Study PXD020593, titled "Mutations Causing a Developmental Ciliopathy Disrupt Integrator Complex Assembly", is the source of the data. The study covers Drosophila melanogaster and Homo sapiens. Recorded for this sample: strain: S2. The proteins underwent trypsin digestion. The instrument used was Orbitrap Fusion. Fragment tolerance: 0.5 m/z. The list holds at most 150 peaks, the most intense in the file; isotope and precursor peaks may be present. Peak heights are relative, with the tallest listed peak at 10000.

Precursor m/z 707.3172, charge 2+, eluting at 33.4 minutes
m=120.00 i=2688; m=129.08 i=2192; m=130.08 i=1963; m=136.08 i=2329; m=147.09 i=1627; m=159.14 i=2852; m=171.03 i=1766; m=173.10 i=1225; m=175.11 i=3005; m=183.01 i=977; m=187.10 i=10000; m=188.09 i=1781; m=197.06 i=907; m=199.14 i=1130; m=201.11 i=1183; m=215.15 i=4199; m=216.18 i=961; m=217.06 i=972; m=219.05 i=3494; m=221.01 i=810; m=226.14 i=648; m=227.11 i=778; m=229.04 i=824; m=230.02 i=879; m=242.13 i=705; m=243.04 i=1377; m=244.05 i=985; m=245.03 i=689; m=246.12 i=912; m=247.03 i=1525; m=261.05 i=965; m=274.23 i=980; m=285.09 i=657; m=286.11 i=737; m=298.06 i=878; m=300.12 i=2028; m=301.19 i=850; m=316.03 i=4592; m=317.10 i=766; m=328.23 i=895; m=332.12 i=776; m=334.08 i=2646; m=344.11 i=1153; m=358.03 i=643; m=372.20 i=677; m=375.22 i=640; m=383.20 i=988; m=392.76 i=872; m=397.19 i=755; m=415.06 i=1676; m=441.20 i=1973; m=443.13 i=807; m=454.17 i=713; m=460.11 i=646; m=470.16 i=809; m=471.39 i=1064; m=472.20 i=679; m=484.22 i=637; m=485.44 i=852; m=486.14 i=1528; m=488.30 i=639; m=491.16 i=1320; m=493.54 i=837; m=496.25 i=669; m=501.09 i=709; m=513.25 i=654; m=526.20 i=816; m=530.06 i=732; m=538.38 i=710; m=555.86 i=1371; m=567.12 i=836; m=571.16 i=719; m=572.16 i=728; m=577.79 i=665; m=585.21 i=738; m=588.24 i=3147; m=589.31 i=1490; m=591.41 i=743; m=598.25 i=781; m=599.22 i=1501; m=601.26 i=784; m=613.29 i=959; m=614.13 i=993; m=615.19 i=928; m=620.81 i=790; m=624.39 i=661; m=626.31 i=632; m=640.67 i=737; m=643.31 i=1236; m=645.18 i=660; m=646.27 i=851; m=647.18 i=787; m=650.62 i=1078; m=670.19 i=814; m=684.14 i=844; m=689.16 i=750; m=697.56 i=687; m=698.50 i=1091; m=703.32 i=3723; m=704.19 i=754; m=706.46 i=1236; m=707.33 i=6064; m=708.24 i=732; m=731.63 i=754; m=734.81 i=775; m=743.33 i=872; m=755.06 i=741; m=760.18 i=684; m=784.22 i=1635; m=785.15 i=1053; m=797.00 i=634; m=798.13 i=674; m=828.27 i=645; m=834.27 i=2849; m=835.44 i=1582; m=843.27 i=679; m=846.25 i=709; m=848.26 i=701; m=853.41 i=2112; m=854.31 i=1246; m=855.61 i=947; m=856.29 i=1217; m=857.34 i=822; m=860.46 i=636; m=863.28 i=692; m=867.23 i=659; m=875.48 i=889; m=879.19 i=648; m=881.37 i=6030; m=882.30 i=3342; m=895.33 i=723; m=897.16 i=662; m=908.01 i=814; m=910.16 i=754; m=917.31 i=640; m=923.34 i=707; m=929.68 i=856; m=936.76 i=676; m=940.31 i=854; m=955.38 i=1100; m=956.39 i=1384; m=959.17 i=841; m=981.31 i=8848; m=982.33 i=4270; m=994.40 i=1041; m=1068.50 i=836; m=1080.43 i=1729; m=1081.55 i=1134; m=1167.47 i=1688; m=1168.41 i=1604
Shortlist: {"DMSVFMDQWVR": "near certain"}
PTMs: none | Backbone bonds with an ion: 9 of 10 | From protein: Transcription initiation factor TFIID subunit 2 (Taf2, Q24325) | Residues: 517-527
Identified fragments: {"120.00": "immonium F", "159.14": "immonium W", "175.11": "y1", "219.05": "a2", "229.04": "b2-H2O", "247.03": "b2", "274.23": "y2", "316.03": "b3-H2O", "334.08": "b3", "415.06": "b4-H2O", "443.13": "y3-NH3", "460.11": "y3", "491.16": "y7²⁺", "588.24": "y4", "589.31": "y4 13C", "698.50": "parent-H2O²⁺", "703.32": "y5", "704.19": "y5 13C", "834.27": "y6", "835.44": "y6 13C", "981.31": "y7", "982.33": "y7 13C", "1080.43": "y8", "1081.55": "y8 13C", "1167.47": "y9"}